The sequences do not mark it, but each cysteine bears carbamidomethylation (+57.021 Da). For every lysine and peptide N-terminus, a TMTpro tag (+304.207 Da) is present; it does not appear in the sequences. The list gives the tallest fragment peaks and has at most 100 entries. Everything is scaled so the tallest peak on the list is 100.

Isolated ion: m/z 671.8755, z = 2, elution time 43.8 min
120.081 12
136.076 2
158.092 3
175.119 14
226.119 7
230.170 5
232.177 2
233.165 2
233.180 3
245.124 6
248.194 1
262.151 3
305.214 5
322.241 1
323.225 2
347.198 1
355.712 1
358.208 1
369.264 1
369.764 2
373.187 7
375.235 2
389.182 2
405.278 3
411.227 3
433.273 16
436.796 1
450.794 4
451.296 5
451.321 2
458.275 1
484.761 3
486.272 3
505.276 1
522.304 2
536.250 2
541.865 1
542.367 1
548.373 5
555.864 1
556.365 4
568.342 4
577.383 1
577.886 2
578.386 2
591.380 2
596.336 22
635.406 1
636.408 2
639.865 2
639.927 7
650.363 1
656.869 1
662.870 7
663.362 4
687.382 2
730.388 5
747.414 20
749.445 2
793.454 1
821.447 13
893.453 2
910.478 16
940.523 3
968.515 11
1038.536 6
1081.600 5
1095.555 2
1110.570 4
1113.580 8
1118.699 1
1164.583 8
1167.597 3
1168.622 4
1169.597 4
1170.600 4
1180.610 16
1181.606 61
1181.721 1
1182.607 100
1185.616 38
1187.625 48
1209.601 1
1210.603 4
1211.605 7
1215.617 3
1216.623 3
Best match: QYPQFISR
Assignment confidence: 0.99
Mods: only the fixed ones; Chemical formula: C56[13C]7H96N14[15N]2O16; Monoisotopic mass: 1341.7366 Da; Mass error: -0.1 ppm; Explained intensity: 33%; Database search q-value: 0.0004; Organism: Mus musculus; Termini: one end was not made by the enzyme; Residues whose order the peaks leave open: none
Peak assignments:
175.119	y1
262.151	y2
375.235	y3
522.304	y4
650.363	y5
747.414	y6
910.478	y7
433.273	b1
596.336	b2
821.447	b4
968.515	b5
1081.600	b6
1168.622	b7
158.092	y1-NH3
245.124	y2-NH3
358.208	y3-NH3
505.276	y4-NH3
730.388	y6-NH3
893.453	y7-NH3
405.278	a1
568.342	a2
793.454	a4
940.523	a5
662.870	parent-H2O 2+
663.362	parent-NH3 2+
373.187	int(PQF)
389.182	int(YPQ)
486.272	int(PQFI)
536.250	int(YPQF)
120.081	imm(F)
136.076	imm(Y)
305.214	tag ion

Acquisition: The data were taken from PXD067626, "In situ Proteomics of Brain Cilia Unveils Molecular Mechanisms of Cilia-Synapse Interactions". Origin (species): Mus musculus. Sample conditions: extract: streptavidin-enriched biotinylated proteins; fraction: fraction 11. Digest: trypsin. Spectra were acquired by HCD fragmentation.